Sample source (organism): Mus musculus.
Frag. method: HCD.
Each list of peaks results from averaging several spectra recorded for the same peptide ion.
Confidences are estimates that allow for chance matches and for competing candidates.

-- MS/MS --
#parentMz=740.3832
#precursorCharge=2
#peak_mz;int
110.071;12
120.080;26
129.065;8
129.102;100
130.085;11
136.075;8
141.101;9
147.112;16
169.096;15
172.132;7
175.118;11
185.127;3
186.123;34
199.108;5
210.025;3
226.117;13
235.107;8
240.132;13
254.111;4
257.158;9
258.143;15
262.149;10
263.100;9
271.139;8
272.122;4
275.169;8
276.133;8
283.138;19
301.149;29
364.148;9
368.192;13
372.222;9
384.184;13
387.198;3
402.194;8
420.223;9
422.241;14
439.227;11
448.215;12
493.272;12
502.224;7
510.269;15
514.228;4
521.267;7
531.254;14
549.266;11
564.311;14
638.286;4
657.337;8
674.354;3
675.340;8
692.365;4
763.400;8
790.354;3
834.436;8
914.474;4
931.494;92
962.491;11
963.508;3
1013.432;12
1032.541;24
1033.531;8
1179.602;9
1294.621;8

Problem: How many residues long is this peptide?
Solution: Number of residues: 14.

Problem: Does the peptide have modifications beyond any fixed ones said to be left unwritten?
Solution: No modification to report.

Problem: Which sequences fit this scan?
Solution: GKDFTPAAQAAFQK
Probability: 0.99

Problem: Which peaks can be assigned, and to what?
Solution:
147.112: y1
275.169: y2
422.241: y3
493.272: y4
564.311: y5
692.365: y6
763.400: y7
834.436: y8
931.494: y9
1032.541: y10
1179.602: y11
1294.621: y12
186.123: b2
301.149: b3
448.215: b4
549.266: b5
129.102: y1-18
130.085: y1-17
257.158: y2-18
258.143: y2-17
675.340: y6-17
914.474: y9-17
169.096: b2-17
283.138: b3-18
531.254: b5-18
420.223: a4
521.267: a5
199.108: int TP
235.107: int DF-28
240.132: int PAA
263.100: int DF
271.139: int AAQ
276.133: int FQ
364.148: int DFT
368.192: int PAAQ
439.227: int PAAQA
510.269: int PAAQAA
120.080: immonium F
1033.531: y10 isotope